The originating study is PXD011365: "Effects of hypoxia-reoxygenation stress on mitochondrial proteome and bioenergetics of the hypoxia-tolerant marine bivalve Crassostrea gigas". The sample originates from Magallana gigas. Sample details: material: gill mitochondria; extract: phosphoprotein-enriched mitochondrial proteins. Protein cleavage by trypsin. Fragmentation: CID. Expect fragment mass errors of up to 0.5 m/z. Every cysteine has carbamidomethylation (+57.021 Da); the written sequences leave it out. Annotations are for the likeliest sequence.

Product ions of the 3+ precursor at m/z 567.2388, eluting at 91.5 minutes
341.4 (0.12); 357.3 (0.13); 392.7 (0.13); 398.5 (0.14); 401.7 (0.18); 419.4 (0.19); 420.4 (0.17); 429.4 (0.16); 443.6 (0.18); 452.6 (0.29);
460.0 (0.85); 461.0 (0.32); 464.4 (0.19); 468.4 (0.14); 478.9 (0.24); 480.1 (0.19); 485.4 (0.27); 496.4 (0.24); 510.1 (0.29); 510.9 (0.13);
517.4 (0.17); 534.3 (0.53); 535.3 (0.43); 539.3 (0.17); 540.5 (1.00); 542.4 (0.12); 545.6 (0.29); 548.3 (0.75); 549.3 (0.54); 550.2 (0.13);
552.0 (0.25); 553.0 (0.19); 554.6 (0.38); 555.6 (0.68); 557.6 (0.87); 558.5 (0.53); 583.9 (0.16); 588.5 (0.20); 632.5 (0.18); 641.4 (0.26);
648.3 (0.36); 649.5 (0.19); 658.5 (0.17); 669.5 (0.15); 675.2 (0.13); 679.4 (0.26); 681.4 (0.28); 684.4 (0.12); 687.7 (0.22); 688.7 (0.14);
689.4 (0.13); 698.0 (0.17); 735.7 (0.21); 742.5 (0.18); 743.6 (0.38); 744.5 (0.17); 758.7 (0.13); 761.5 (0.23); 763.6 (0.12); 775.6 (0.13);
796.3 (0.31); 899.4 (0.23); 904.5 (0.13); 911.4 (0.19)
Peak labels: 419.4: y3 +LMR, 534.3: y4 +D, 681.4: y5 +F, 796.3: y6 +D, 911.4: y7 +D, 904.5: b7, 510.1: b8^2 +D, 583.9: b9^2 +F, 698.0: b11^2 +DL, 763.6: b12^2 +M, 641.4: b10^2 or b5-NH3
ID: EREENMDDFDLMR (confident)
PTMs: none
Theoretical neutral mass: 1698.6978 Da
Share of listed intensity explained: 15%
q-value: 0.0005
Measured neutral mass: 1698.695 Da
Stretches of unproven order: E1-M6